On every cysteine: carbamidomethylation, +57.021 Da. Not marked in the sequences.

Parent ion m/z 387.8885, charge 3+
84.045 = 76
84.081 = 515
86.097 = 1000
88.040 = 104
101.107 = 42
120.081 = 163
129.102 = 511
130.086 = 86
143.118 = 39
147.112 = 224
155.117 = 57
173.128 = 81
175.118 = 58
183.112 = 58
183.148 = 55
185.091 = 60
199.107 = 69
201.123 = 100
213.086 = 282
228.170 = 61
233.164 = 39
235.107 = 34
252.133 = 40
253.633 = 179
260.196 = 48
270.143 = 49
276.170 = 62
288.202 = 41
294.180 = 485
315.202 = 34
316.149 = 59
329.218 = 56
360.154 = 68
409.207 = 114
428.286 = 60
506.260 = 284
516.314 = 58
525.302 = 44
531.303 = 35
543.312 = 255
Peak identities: 147.11 is y1, 294.18 is y2, 409.21 is y3, 506.26 is y4, 253.63 is y4++, 228.17 is b2, 329.22 is b3, 428.29 is b4, 543.31 is b5, 129.10 is y1-H2O, 130.09 is y1-NH3, 276.17 is y2-H2O, 525.30 is b5-H2O, 101.11 is a1, 173.13 is VT-CO internal, 183.11 is VT-H2O internal, 185.09 is PD-CO internal, 201.12 is VT internal, 213.09 is PD internal, 316.15 is TVD internal, 360.15 is PDF internal, 84.08 is immonium K-NH3, 86.10 is immonium L/I, 88.04 is immonium D, 120.08 is immonium F
Hits:
1. KVTVDLPDFK (confidence 99%)
Monoisotopic mass: 1160.6441 Da | Share of listed intensity explained: 87% | Observed mass: 1160.644 Da | Residues the ladder does not order: K1-V2

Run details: This sample is of Phaeodactylum tricornutum origin. Digested with trypsin. Spectra from Q Exactive Plus.